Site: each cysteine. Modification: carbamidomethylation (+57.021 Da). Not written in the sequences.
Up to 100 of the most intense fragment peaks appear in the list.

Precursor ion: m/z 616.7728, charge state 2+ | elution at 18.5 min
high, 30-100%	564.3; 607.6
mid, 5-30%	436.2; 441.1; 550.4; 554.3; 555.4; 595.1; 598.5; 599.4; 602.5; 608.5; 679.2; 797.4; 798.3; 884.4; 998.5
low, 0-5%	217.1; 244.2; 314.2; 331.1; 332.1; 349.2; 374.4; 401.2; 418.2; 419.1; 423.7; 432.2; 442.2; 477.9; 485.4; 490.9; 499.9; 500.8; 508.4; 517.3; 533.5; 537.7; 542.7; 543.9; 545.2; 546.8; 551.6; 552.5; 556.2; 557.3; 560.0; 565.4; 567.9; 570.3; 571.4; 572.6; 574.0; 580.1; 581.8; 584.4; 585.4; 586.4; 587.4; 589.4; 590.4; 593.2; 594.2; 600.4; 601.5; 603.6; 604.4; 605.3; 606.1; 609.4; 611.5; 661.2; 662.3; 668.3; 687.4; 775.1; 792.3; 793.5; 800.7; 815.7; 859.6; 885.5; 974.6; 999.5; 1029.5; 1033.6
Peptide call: (+26.02)-REEIGGESNES - likely, 80% or something else - long shot, 20%
Measured neutral mass: 1231.531 Da
Ion assignments:
331.1: y3-H2O
418.2: y4-H2O
419.1: y4-NH3
436.2: y4
441.1: b3
442.2: b3 isotope
554.3: b4
564.3: b10 2+
594.2: b5-NH3
605.3: y6-NH3
606.1: y6-NH3 isotope
607.6: precursor-H2O 2+
662.3: y7-NH3
668.3: b6
679.2: y7
792.3: y8
793.5: y8 isotope
797.4: b7
798.3: b7 isotope
884.4: b8
885.5: b8 isotope
998.5: b9
999.5: b9 isotope

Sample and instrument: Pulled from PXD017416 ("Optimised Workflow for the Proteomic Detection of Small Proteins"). Organism(s): Bacillus subtilis subsp. subtilis str. 168. The sample: strain: 168 trp+; material: cells (intracellular proteins); extract: Lys-C digest; method: LTQ Orbitrap Elite, CID. Fragmentation mode: CID. Fragments were measured at unit resolution, so match them within 0.5 m/z.